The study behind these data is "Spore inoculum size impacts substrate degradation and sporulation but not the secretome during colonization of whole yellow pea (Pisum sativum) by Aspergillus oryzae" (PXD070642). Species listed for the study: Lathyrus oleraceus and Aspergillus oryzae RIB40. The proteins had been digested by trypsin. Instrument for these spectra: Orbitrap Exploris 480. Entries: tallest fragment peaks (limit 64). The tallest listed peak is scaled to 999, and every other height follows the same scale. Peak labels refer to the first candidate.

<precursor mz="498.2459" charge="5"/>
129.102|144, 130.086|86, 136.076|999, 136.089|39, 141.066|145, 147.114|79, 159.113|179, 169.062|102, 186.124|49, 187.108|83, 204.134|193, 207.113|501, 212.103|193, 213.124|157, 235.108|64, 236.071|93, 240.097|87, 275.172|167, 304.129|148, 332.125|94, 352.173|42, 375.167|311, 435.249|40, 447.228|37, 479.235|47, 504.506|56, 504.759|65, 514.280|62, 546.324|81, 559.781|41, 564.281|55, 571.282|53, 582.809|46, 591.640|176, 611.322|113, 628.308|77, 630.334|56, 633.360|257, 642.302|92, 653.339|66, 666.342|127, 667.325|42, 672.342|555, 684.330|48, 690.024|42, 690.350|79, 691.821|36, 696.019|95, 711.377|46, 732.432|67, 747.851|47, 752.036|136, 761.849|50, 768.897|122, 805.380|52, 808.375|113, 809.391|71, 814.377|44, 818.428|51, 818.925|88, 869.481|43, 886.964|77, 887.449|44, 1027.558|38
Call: unassigned
Precursor neutral mass: 2486.193 Da